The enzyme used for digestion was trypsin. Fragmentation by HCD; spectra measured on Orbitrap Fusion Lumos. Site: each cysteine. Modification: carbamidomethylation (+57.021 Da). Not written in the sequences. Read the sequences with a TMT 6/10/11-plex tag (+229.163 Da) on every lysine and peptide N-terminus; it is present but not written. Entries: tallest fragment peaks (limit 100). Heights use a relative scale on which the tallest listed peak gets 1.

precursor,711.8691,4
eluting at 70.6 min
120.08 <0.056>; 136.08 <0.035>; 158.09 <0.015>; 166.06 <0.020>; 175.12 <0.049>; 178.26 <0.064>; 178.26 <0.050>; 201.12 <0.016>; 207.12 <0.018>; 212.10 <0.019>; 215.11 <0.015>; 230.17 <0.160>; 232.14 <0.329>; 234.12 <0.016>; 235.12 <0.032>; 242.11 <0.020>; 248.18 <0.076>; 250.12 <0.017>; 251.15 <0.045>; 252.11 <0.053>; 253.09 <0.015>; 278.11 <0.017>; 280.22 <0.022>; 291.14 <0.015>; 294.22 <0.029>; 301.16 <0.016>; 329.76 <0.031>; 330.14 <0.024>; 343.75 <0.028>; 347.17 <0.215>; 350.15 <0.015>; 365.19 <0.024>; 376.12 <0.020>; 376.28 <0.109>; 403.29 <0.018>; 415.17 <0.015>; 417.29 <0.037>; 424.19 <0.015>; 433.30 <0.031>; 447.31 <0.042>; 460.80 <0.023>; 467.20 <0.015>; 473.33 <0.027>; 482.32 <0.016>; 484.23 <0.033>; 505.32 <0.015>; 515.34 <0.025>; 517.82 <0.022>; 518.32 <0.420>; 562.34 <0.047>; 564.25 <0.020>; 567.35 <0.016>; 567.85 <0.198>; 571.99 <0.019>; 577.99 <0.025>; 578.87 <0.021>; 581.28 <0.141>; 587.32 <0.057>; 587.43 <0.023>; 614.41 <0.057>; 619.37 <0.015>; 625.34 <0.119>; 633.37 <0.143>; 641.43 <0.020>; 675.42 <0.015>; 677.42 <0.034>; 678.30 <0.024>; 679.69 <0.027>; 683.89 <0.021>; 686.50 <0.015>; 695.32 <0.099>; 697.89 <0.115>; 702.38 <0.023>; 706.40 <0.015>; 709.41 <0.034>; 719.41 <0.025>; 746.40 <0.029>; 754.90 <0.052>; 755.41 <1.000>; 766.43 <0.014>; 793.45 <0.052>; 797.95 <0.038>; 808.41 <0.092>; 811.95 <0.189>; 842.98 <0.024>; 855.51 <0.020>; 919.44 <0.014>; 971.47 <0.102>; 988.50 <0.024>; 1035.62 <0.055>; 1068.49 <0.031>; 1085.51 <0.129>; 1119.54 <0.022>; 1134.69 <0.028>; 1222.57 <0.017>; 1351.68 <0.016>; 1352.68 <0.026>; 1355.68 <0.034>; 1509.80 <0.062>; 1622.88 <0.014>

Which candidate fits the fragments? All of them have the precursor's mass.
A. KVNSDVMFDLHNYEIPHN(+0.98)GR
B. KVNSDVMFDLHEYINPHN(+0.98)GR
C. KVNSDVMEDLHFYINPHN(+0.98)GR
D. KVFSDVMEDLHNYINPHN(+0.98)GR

Candidate D, KVFSDVMEDLHNYINPHN(+0.98)GR. The number of matched b and y ions is 11 for A, 16 for B, 16 for C and 30 for D.

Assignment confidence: 0.99
Matched peaks: 120.08 = Imm-F; 136.08 = Imm-Y; 158.09 = y1-NH3; 175.12 = y1; 207.12 = internal PH-CO; 212.10 = internal NP; 215.11 = y2-NH3; 230.17 = intact tag; 232.14 = y2; 235.12 = internal PH; 250.12 = internal NY-CO; 251.15 = internal LH; 252.11 = internal HN; 253.09 = internal HN(+0.98); 278.11 = internal NY; 291.14 = y5++; 294.22 = b1++; 330.14 = y3-NH3; 343.75 = b2++; 347.17 = y3; 350.15 = internal PHN(+0.98); 365.19 = internal LHN; 376.12 = internal MED; 415.17 = internal HNY; 417.29 = b3++; 460.80 = b4++; 467.20 = y4-NH3; 484.23 = y4; 518.32 = b5++; 564.25 = y5-NH3; 567.85 = b6++; 581.28 = y5; 587.32 = b11+++; 587.43 = b1; 625.34 = b12+++; 633.37 = b7++; 678.30 = y6-NH3; 679.69 = b13+++; 686.50 = b2; 695.32 = y6; 697.89 = b8++; 746.40 = b9-H2O++; 755.41 = b9++; 808.41 = y7; 811.95 = b10++; 971.47 = y8; 1035.62 = b5; 1068.49 = y9-NH3; 1085.51 = y9; 1134.69 = b6; 1222.57 = y10; 1509.80 = b9; 1622.88 = b10